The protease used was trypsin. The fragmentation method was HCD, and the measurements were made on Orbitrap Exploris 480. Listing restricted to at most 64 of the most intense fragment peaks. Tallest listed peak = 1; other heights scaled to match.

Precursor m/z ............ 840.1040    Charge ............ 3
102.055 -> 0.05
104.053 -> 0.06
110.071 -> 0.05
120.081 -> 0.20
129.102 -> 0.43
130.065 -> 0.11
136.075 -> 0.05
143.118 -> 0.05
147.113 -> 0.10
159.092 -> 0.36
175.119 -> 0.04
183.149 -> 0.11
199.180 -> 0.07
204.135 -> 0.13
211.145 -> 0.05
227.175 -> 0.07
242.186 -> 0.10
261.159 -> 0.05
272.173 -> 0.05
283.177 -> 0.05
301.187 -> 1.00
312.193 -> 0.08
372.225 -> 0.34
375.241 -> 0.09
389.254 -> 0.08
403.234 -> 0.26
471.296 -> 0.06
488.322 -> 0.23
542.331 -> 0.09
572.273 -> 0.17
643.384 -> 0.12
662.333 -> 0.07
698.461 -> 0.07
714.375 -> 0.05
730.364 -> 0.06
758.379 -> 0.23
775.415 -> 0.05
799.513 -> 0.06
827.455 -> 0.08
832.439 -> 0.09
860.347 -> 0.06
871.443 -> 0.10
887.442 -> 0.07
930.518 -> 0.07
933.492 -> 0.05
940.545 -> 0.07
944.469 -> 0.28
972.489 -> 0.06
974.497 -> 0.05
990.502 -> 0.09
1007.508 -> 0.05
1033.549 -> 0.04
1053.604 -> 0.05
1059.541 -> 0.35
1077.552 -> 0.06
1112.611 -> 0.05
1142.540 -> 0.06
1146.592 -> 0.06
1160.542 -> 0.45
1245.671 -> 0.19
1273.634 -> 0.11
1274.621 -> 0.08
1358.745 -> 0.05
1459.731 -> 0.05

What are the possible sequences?
LKFVPITMEWLTDGEDTGLAPGK [secure, 99%]

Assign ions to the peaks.
y(1) at 147.113, y(2) at 204.135, y(3) at 301.187, y(4) at 372.225, y(6) at 542.331, y(7) at 643.384, y(9) at 887.442, y(10) at 944.469, y(12) at 1160.542, y(13) at 1273.634, y(14)++ at 730.364, b(2) at 242.186, b(3) at 389.254, b(4) at 488.322, b(6) at 698.461, b(7) at 799.513, b(10) at 1245.671, b(11) at 1358.745, y(1)-H2O at 129.102, y(3)-H2O at 283.177, y(12)-H2O at 1142.540, b(4)-NH3 at 471.296, PI-CO internal at 183.149, PI internal at 211.145, PIT internal at 312.193, KFV internal at 375.241, PITME internal at 572.273, imm(E) at 102.055, imm(M) at 104.053, imm(F) at 120.081, imm(W) at 159.092
Probable co-eluting peptide: ILLTEQEILLSTSSGTGLMEGAVR/3 at m/z 840.12, with y(1) at 175.119, b(2) at 227.175, y(6) at 662.333, y(7) at 775.415, b(7) at 827.455, y(8) at 832.439, y(10) at 990.502